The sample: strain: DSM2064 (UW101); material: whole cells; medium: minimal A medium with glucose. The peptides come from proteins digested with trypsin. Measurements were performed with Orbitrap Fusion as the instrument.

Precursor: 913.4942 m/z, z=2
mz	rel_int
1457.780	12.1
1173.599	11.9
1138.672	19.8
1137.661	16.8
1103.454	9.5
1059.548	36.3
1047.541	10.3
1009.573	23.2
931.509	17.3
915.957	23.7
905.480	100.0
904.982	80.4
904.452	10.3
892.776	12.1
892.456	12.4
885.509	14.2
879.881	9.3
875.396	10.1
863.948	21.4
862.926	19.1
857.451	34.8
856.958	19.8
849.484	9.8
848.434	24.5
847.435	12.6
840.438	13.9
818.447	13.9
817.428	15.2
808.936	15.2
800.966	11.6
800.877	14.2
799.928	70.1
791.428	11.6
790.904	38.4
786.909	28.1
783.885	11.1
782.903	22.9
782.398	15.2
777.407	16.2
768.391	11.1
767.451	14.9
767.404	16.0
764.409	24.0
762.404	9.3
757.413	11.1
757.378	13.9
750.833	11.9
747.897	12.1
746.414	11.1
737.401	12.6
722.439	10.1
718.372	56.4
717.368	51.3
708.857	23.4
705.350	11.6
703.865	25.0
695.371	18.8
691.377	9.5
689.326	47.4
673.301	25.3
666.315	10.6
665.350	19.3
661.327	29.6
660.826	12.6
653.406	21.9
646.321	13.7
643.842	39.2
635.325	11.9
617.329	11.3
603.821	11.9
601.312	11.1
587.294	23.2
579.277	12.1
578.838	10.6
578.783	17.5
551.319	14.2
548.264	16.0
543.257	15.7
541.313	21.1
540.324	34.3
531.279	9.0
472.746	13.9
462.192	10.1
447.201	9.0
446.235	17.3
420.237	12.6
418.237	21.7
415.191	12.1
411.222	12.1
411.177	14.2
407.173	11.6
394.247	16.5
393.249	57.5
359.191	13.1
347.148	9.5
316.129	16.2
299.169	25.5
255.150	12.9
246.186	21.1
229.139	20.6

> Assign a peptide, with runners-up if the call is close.
1. INAFNEKLENLFFVK, high, 99%

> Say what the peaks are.
246.186 y2 +VK, 393.249 y3 +F, 540.324 y4 +F, 653.406 y5 +L, 767.451 y6 +N, 1009.573 y8 +LE, 1137.661 y9 +K, 764.409 y12 2+ +FNE, 799.928 y13 2+ +A, 856.958 y14 2+ +N, 299.169 b3 +INA, 446.235 b4 +F, 689.326 b6 +NE, 817.428 b7 +K, 1059.548 b9 +LE, 1173.599 b10 +N, 587.294 b10 2+, 643.842 b11 2+ +L, 717.368 b12 2+ +F, 790.904 b13 2+ +F, 840.438 b14 2+ +V, 791.428 y13-NH3 2+, 848.434 y14-NH3 2+, 543.257 b5-NH3, 578.783 b10-NH3 2+, 635.325 b11-NH3 2+, 708.857 b12-NH3 2+, 782.398 b13-NH3 2+, 661.327 a6, 904.982 prec-NH3 2+, 447.201 NAFN internal, 782.903 b13-NH3 2+ M+1, 905.480 prec-NH3 2+ M+1, 1138.672 y9 M+1

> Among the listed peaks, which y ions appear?
y2, y3, y4, y5, y6, y8, y9, y12, y13 and y14.

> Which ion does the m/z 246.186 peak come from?
The identity of the m/z 246.186 peak is y2: the last 2 residues (VK), charge 1+.

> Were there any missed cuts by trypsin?
Yes; the enzyme missed 1, after K7.

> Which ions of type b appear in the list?
b3, b4, b6, b7, b9, b10, b11, b12, b13 and b14.